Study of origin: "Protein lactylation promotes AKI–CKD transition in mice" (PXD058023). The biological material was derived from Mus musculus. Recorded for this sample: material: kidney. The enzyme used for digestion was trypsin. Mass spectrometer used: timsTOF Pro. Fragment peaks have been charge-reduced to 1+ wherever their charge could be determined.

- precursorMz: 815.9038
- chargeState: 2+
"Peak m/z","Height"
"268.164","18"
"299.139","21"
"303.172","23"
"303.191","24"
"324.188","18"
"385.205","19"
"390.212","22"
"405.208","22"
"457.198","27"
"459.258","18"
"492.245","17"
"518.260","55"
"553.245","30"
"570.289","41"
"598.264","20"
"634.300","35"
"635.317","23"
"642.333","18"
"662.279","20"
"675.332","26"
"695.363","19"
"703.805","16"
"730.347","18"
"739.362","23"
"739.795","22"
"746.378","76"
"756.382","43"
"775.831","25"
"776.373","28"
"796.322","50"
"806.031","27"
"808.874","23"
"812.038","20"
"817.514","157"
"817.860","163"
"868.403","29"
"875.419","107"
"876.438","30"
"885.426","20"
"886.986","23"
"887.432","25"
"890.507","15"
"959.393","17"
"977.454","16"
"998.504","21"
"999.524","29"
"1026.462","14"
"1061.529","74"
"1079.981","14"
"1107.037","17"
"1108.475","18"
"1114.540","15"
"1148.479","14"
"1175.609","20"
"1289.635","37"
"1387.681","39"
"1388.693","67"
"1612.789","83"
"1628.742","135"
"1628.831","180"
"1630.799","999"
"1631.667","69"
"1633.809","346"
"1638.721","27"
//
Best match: NQVDLK[Carboxymethyl]ELDQSQR (75%); or something unlisted (25%)
Neutral mass: 1629.793 Da
Ion assignments:
1630.799: p
875.419: y7
746.378: y6
1061.529: y8
1388.693: y11
518.260: y4
756.382: b6
570.289: b5
1289.635: y10
868.403: b7-17
457.198: b4
303.172: y2
739.362: b6-17
390.212: y3
998.504: b8
885.426: b7